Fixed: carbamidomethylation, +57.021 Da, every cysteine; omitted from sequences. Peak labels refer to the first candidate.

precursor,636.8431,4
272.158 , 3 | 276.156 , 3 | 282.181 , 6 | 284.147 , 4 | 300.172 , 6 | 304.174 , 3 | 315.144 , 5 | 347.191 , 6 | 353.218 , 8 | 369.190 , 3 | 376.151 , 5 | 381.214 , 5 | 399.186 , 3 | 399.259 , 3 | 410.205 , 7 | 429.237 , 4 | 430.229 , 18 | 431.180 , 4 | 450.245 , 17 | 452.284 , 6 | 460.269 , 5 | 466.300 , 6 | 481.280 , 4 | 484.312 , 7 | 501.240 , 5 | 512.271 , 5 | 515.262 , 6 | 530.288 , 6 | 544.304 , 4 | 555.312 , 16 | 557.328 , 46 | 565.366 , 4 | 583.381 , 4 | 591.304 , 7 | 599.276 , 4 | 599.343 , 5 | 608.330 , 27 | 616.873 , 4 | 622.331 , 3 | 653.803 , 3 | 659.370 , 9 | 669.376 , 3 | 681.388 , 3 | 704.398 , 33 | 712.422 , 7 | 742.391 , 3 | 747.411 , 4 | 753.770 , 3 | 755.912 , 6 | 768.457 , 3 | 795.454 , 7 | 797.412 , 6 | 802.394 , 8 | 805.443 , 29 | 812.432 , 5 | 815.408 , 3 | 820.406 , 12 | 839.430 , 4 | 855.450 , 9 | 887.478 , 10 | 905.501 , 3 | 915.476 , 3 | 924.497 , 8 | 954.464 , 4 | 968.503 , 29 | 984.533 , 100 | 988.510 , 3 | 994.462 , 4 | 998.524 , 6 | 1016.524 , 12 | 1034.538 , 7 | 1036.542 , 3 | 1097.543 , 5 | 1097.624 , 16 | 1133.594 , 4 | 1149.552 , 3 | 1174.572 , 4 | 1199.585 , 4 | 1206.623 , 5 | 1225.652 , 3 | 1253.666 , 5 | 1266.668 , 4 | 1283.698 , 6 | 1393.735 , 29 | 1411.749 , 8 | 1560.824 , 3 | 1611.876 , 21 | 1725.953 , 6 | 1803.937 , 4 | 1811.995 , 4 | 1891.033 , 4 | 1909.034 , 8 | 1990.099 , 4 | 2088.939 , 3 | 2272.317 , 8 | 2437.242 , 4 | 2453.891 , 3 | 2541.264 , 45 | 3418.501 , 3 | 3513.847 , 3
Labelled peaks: 430.229 -> y4 | 659.370 -> y6 +TK | 887.478 -> y8 +EV | 984.533 -> y9 +P | 1097.624 -> y10 +L | 1283.698 -> y11 +W | 1411.749 -> y12 +Q | 755.912 -> y13^2 +V | 1611.876 -> y14 +T | 1811.995 -> y16 +SL | 1909.034 -> y17 +P | 450.245 -> b4 | 820.406 -> b7 +WPS | 1034.538 -> b9 +LT | 1133.594 -> b10 +V | 1560.824 -> b13 +QWL | 1266.668 -> y11-17 | 1393.735 -> y12-18 | 747.411 -> y13-17^2 | 1891.033 -> y17-18 | 304.174 -> b3-18 | 802.394 -> b7-18 | 915.476 -> b8-18 | 1016.524 -> b9-18 | 622.331 -> b11-18^2 | 515.262 -> int TVQW | 555.312 -> int PEVTK
Peptide candidates: {"HALQWPSLTVQWLPEVTKPEGK": "near certain, 99%"}
Error: -4.1 ppm
Bond coverage: 13 of 21
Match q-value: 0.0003

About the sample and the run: The biological material was derived from Mus musculus. The sample was digested using trypsin. The peptides were measured on timsTOF Pro. These are deconvoluted peaks, so an ion of higher charge, the precursor included, can appear at its 1+ m/z.